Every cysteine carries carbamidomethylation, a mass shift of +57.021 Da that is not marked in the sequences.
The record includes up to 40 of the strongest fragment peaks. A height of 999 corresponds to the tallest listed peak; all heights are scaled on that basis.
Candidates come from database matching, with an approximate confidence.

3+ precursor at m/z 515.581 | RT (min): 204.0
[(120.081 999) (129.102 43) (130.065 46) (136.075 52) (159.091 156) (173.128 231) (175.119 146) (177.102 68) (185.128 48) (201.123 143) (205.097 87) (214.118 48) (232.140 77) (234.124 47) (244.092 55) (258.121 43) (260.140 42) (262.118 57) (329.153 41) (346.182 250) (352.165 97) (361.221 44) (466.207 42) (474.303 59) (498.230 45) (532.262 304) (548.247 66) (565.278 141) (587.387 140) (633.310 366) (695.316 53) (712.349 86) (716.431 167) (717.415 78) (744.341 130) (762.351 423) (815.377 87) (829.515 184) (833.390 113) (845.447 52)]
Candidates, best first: {"FGFVNFAETWNGR": 0.99}
Modifications: none
Formula: C73H97N19O19
Explained intensity: 73%
Bond coverage: 10 of 12
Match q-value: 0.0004
Measured neutral mass: 1543.721 Da
Marked peaks: y1 = 175.119; y2 = 232.140; y3 = 346.182; y4 = 532.262; y5 = 633.310; y6 = 762.351; y7 = 833.390; b2 = 205.097; b3 = 352.165; b5 = 565.278; b6 = 712.349; y3-NH3 = 329.153; y4-NH3++ = 258.121; y6-H2O = 744.341; y7-H2O = 815.377; b5-NH3 = 548.247; b6-NH3 = 695.316; a2 = 177.102; int. VN = 214.118; int. NF-CO = 234.124; int. NF = 262.118; imm(F) = 120.081; imm(W) = 159.091

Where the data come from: Proteins were digested with trypsin. Spectra were acquired by HCD fragmentation; the instrument was Q Exactive.